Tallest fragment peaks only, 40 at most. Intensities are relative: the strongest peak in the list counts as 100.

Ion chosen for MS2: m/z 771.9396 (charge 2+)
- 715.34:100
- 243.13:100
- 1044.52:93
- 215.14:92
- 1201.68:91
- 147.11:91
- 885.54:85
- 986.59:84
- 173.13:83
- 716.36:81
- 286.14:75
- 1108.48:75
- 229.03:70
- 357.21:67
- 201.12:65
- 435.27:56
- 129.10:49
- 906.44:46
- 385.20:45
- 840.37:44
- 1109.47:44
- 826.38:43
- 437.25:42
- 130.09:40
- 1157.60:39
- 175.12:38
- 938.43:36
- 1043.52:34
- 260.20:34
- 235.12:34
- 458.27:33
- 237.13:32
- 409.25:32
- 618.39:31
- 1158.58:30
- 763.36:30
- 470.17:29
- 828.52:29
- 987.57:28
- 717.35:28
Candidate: EIVSQTGPISLTVAK, probability 0.99
Error: -1.2 ppm; Explained intensity: 35%; Precursor neutral mass: 1541.865 Da; Residues the ladder does not order: E1-I2, S4-Q5, P8-I9, S10-A14
Peak identities:
ion	m/z
b2	243.13
a2	215.14
y12	1201.68
y1	147.11
y9	885.54
y10	986.59
y2-NH3	201.12
y1-H2O	129.10
y1-NH3	130.09
y6	618.39
y8	828.52

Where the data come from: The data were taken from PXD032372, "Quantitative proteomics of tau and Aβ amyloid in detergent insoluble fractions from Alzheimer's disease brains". Biological source: Homo sapiens. The sample: material: frontal cortex; clinical group: Alzheimer's disease. Digestion enzyme: trypsin. Recorded with HCD fragmentation (instrument: Orbitrap Eclipse).